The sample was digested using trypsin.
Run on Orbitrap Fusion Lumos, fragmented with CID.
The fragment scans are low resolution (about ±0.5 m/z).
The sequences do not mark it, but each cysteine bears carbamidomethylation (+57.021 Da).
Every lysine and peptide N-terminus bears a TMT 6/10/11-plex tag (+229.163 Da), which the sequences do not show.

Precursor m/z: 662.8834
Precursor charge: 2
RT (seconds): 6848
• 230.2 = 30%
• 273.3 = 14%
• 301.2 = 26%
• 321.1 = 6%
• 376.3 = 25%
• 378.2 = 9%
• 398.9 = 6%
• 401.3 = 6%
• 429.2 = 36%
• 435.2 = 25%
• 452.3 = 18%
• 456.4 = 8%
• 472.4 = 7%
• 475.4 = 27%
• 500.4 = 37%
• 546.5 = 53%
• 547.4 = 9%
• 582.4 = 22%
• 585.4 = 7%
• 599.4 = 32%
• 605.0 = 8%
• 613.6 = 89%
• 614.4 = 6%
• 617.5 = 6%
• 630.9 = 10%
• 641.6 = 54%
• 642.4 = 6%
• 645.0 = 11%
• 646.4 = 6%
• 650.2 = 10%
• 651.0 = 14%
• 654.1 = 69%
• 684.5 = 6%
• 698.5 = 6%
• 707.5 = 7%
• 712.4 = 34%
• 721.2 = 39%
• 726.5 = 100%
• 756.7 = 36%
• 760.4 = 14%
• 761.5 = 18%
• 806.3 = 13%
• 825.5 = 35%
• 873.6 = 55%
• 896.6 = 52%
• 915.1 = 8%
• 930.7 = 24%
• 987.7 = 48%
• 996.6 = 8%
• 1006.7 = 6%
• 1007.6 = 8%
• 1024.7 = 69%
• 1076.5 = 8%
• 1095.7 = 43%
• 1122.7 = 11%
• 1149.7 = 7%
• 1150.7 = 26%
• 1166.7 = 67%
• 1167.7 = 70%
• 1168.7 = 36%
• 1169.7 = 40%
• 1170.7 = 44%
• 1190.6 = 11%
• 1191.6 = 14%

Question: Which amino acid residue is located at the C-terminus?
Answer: Arginine (R).

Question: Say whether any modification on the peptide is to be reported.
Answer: No, there is none to report.

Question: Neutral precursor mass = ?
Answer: The value is 1323.752 Da, the product of (m/z − 1.00728) and 2.

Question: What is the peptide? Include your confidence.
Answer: AQALLFGGYR - 99%

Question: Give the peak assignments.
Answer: 726.5 b5+; 613.6 b4+; 654.1 precursor-H2O++; 1024.7 y9+; 873.6 b6+; 896.6 y8+; 987.7 b8+; 500.4 b3+; 429.2 b2+; 825.5 y7+; 712.4 y6+; 599.4 y5+; 301.2 b1+; 1150.7 b9+; 435.2 y4-NH3+; 930.7 b7+; 582.4 y5-NH3+; 452.3 y4+; 273.3 a1+; 1122.7 a9+; 378.2 y3-NH3+; 1007.6 y9-NH3+; 472.4 a3+; 585.4 a4+; 698.5 a5+; 1006.7 y9-H2O+; 614.4 b4+ M+1; 401.3 a2+; 321.1 y2-NH3+

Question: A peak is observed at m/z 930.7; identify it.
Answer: The ion observed at m/z 930.7 is b7+. It represents the first 7 residues (AQALLFG), charge 1+.

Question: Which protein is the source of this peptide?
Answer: DENN domain-containing protein 1C (DENND1C, Q8IV53), residues 335 to 344.

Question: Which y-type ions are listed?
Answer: y4, y5, y6, y7, y8 and y9.